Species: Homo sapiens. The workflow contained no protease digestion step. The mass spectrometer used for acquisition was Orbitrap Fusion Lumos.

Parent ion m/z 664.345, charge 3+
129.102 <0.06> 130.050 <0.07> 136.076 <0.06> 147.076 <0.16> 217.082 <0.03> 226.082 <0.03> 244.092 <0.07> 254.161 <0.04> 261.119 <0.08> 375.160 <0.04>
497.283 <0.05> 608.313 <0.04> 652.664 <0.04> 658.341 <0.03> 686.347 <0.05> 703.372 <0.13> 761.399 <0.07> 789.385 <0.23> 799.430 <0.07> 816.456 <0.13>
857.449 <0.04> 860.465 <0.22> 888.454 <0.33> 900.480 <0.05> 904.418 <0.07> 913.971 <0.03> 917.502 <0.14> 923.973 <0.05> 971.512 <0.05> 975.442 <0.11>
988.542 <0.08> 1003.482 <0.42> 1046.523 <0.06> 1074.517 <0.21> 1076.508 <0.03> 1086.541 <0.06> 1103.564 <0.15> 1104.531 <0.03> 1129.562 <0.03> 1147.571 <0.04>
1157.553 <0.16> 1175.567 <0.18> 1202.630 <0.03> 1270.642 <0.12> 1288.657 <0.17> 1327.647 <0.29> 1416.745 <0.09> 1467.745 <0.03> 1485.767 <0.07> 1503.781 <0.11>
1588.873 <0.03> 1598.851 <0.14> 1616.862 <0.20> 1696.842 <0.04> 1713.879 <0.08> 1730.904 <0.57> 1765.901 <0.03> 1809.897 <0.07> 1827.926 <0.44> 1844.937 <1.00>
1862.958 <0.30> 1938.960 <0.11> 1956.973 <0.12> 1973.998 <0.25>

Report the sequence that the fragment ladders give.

Precursor record: m/z 664.345 | charge 3+ | neutral mass 1990.013 Da.

y series, reading in from the C-terminus, initial value water plus a proton (19.018):
y1 147.076: +128.058 = Q
y2 261.119: +114.043 = N
y3 375.160: +114.041 = N
y? 703.372: +328.212 = residues not identified by this step
y? 816.456: +113.084 = L/I
y? 917.502: +101.046 = T
y? 988.542: +71.040 = A
y? 1103.564: +115.022 = D
y? 1202.630: +99.066 = V
The whole peptide (MH+) lies 788.39 above the last y ion, matching residues not identified by this step

b ladder (N-terminus first), start = proton (1.007):
b2 254.161: +253.154 = a gap that fits P + R (order open)
b4 497.283: +243.122 = a gap that fits D + K, or R + S (order open)
b6 789.385: +292.102 = a gap that fits E + Y (order open)
b7 888.454: +99.069 = V
b8 1003.482: +115.028 = D
b9 1074.517: +71.035 = A
b10 1175.567: +101.050 = T
b11 1288.657: +113.090 = L/I
b12 1416.745: +128.088 = K
b13 1503.781: +87.036 = S
b14 1616.862: +113.081 = L/I
b15 1730.904: +114.042 = N
b16 1844.937: +114.033 = N
Taking water and the last b ion from MH+ leaves 128.07 = Q

The steps fix {253.154}{243.122}{292.102}VDATLKSLNNQ, where a mass stands for residues that they leave open. L is written for L/I.

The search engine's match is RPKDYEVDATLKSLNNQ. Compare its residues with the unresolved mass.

- RP: calculated 253.154, observed 253.154
- KD: calculated 243.122, observed 243.122
- YE: calculated 292.106, observed 292.102
The whole peptide comes to 1990.012 Da, against 1990.013 measured.

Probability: 99%
Assignments: 147.076 y1, 261.119 y2, 375.160 y3, 703.372 y6, 816.456 y7, 917.502 y8, 988.542 y9, 1103.564 y10, 1202.630 y11, 254.161 b2, 497.283 b4, 789.385 b6, 888.454 b7, 1003.482 b8, 1074.517 b9, 1175.567 b10, 1288.657 b11, 1416.745 b12, 1503.781 b13, 1616.862 b14, 1730.904 b15, 1844.937 b16, 130.050 y1-17, 244.092 y2-17, 686.347 y6-17, 799.430 y7-17, 900.480 y8-17, 971.512 y9-17, 1086.541 y10-17, 1157.553 b10-18, 1270.642 b11-18, 1485.767 b13-18, 1598.851 b14-18, 1713.879 b15-17, 857.449 b15-17^2, 1827.926 b16-17, 913.971 b16-18^2, 860.465 a7, 1046.523 a9, 1147.571 a10, 1588.873 a14, 658.341 p-18^3, 136.076 imm Y